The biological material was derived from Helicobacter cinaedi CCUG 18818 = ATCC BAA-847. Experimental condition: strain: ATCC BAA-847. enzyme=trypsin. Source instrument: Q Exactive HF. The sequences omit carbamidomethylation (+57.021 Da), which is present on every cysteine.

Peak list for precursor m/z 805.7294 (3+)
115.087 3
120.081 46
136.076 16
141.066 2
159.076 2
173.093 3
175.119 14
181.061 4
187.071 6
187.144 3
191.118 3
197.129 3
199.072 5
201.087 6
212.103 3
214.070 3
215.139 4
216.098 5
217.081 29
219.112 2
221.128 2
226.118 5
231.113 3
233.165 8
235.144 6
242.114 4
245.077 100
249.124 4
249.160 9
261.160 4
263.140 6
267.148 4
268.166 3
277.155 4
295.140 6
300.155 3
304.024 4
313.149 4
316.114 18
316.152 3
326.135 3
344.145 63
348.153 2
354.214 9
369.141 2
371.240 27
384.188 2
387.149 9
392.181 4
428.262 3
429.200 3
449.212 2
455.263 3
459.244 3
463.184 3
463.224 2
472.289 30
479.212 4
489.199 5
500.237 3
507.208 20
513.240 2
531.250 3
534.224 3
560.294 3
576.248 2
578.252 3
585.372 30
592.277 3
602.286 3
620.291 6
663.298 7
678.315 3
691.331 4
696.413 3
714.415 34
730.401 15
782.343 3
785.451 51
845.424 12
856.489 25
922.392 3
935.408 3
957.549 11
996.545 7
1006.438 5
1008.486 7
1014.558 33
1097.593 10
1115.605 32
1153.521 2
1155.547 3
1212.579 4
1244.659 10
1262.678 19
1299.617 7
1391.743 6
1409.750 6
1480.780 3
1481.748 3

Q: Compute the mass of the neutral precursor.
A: 2414.166 Da; that is (m/z − 1.00728) times 3.

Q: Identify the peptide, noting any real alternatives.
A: DEVYIADEAFFTGTAAEITPVR - confident, 99%

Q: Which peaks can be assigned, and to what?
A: 120.08 imm F | 136.08 imm Y | 141.07 int TG-H2O | 159.08 int TG | 173.09 int TA | 175.12 y1 | 187.07 int AD | 187.14 int IT-CO | 191.12 int AF-CO | 197.13 int PV | 201.09 int EA | 215.14 int IT | 217.08 a2 | 219.11 int AF | 221.13 int FT-CO | 231.11 int FT-H2O | 235.14 int VY-CO | 245.08 b2 | 249.12 int FT | 249.16 int YI-CO | 263.14 int VY | 277.16 int YI | 300.16 int IAD | 316.11 int ADE | 316.15 a3 | 326.14 b3-H2O | 344.15 b3 | 348.15 int EAF | 354.21 y3-NH3 | 371.24 y3 | 387.15 int ADEA | 392.18 int EVY | 429.20 int IADE | 455.26 y4-NH3 | 463.18 int DEAF | 472.29 y4 | 479.21 a4 | 489.20 b4-H2O | 507.21 b4 | 585.37 y5 | 602.29 b5-H2O | 620.29 b5 | 691.33 b6 | 714.42 y6 | 785.45 y7 | 856.49 y8 | 935.41 b8 | 996.55 y10-H2O | 1006.44 b9 | 1014.56 y10 | 1097.59 y11-H2O | 1115.61 y11 | 1244.66 y12-H2O | 1262.68 y12 | 1391.74 y13-H2O | 1409.75 y13 | 1480.78 y14

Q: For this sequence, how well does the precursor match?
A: Calculated m/z: 805.7287; error: +0.9 ppm.

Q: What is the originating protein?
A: Branched-chain-amino-acid aminotransferase (ilvE, A0AAI8MN19), residues 244 to 265.